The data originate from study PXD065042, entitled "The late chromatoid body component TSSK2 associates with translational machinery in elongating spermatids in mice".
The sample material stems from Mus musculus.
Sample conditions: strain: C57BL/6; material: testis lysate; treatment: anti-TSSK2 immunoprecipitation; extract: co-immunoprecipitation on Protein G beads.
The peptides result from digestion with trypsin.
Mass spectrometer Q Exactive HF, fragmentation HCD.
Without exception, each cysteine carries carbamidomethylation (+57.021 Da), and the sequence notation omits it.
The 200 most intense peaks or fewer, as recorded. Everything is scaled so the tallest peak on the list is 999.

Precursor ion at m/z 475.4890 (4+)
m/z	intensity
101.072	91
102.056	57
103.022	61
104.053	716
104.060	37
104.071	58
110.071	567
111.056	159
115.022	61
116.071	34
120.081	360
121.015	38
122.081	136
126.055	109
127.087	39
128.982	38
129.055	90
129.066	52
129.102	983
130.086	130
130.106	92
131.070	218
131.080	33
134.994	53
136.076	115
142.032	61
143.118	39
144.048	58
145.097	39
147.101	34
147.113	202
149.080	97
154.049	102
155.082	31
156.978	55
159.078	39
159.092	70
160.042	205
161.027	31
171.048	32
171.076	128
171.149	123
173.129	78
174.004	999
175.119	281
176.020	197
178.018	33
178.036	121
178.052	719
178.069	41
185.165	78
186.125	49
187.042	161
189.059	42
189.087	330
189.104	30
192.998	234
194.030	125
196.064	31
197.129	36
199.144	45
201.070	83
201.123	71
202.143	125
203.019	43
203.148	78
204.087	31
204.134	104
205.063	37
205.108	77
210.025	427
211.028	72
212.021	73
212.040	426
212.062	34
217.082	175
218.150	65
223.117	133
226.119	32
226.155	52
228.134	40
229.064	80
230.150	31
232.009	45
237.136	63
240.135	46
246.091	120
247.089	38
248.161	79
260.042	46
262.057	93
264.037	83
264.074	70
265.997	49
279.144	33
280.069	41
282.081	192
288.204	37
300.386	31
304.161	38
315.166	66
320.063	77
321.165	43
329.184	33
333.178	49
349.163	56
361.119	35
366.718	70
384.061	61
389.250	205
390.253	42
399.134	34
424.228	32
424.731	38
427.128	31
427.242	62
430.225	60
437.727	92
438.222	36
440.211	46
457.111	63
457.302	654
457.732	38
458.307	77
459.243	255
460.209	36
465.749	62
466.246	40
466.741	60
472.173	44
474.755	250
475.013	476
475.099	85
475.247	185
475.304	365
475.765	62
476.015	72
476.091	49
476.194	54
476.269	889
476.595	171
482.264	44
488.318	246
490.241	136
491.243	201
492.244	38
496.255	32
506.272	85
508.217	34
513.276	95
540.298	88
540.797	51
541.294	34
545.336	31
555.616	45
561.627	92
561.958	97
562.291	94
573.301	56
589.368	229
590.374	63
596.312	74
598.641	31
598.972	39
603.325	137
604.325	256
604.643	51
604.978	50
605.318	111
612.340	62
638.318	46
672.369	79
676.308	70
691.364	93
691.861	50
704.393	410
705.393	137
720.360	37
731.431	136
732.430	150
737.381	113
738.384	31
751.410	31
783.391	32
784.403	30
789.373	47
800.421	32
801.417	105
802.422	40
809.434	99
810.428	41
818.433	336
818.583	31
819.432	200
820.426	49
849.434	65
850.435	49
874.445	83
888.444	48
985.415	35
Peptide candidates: {"SESRTDLVHHFEKEGK": "90%"}
Mods: none | Calculated monoisotopic mass: 1897.9282 Da | Mass error: -0.7 ppm | From protein: Beta/gamma crystallin domain-containing protein 3 (Crybg3, Q80W49) | Location: 78-93 | Protein's organism: Mus musculus
Ions assigned: 129.102 y1-H2O, 110.071 imm H, 120.081 imm F, 189.087 a2, 147.113 y1, 217.082 b2, 603.325 y10-H2O 2+, 130.086 y1-NH3, 737.381 y6, 204.134 y2, 561.958 y14 3+ isotope, 562.291 y14 3+ 2nd isotope, 561.627 y14 3+, 130.106 y1-H2O isotope, 437.727 y7 2+, 874.445 y7, 315.166 y3-H2O, 612.340 y10 2+, 102.056 imm E, 573.301 y5-NH3, 604.643 y15 3+, 604.978 y15 3+ isotope, 186.125 y2-H2O, 333.178 y3, 888.444 b8, 789.373 b7, 720.360 y12 2+, 460.209 b4, 738.384 y6 isotope